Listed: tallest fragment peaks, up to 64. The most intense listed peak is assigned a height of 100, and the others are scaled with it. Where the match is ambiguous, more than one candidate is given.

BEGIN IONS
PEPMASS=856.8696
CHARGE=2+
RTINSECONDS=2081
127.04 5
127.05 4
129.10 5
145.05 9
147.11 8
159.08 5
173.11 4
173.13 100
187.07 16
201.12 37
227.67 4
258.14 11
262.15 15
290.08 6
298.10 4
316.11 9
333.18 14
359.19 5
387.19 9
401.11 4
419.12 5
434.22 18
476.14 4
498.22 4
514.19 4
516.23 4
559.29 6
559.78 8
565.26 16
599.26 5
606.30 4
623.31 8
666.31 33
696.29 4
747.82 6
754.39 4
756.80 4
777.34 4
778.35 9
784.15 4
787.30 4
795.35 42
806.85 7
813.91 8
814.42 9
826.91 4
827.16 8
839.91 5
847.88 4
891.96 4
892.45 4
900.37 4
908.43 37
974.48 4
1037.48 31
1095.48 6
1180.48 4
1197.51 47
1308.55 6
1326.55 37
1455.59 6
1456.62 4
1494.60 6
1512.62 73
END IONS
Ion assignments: 147.11 (y1), 333.18 (y3), 434.22 (y4), 565.26 (y5), 666.31 (y6), 795.35 (y7), 908.43 (y8), 1037.48 (y9), 1197.51 (y10), 599.26 (y10++), 1326.55 (y11), 1455.59 (y12), 1512.62 (y13), 201.12 (b2), 258.14 (b3), 387.19 (b4), 516.23 (b5), 129.10 (y1-H2O), 777.34 (y7-H2O), 1180.48 (y10-NH3), 1308.55 (y11-H2O), 1494.60 (y13-H2O), 498.22 (b5-H2O), 900.37 (b8-H2O), 173.13 (a2), 359.19 (a4), 159.08 (int. TG), 187.07 (int. GE), 290.08 (int. EC[Carbamidomethyl]), 298.10 (int. GEE-H2O), 316.11 (int. GEE), 401.11 (int. EEC[Carbamidomethyl]-H2O), 419.12 (int. EEC[Carbamidomethyl]), 476.14 (int. GEEC[Carbamidomethyl])
Suggested sequence: TVGEEC[Carbamidomethyl]ELETMTGEK, 99%
PTMs: carbamidomethylation on C6
Elemental formula: C68H113N17O30S2
Calculated mass: 1711.7281 Da
Precursor error: -2.0 ppm
Intensity explained: 78%
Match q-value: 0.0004
Precursor neutral mass: 1711.725 Da

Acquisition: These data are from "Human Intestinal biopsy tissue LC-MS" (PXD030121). Organism: Homo sapiens. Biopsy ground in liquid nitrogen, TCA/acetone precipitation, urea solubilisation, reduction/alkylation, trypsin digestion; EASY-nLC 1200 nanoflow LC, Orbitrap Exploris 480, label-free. The peptides result from digestion with trypsin. Note that the data were acquired on Orbitrap Exploris 480 with HCD fragmentation.